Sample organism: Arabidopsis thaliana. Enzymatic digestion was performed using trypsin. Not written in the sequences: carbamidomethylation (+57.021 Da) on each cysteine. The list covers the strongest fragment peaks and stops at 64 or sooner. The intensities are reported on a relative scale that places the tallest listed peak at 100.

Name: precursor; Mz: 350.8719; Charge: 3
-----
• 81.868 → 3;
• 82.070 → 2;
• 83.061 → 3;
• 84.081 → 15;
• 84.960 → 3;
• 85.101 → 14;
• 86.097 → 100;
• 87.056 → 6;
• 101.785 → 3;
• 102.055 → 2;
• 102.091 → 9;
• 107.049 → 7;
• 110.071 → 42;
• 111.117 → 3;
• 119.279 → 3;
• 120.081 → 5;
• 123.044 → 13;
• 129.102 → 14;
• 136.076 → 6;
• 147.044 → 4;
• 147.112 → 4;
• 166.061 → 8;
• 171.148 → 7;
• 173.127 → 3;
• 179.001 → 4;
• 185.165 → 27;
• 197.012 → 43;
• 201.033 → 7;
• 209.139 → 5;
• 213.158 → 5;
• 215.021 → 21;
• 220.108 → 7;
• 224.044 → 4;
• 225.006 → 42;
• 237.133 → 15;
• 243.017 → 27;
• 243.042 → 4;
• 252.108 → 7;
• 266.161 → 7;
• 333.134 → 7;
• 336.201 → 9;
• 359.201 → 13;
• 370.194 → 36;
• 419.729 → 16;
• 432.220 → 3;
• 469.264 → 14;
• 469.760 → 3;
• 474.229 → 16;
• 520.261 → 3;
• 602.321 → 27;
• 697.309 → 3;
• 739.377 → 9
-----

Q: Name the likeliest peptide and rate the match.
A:
#1 IVVHKDSPR, 99%

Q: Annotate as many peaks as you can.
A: imm(K-NH3) = 84.081, imm(L/I) = 86.097, imm(H) = 110.071, a2 = 185.165, internal VH-CO = 209.139, b2 = 213.158, internal VH = 237.133, internal HK = 266.161, internal VVH = 336.201, y3 = 359.201, y6^2 = 370.194, y7^2 = 419.729, y8^2 = 469.264, y4 = 474.229, y5 = 602.321, y6 = 739.377

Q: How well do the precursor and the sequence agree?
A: Against the calculated m/z of 350.8733, the error is -4.1 ppm.

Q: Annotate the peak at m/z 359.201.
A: Assignment for m/z 359.201: y3, i.e. the last 3 residues (SPR), charge 1+.

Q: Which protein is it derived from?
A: ATP-dependent 6-phosphofructokinase 6 (PFK6, Q9M076), residues 65 to 73; the same sequence is also encoded elsewhere (other genes: 1).

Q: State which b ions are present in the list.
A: b2.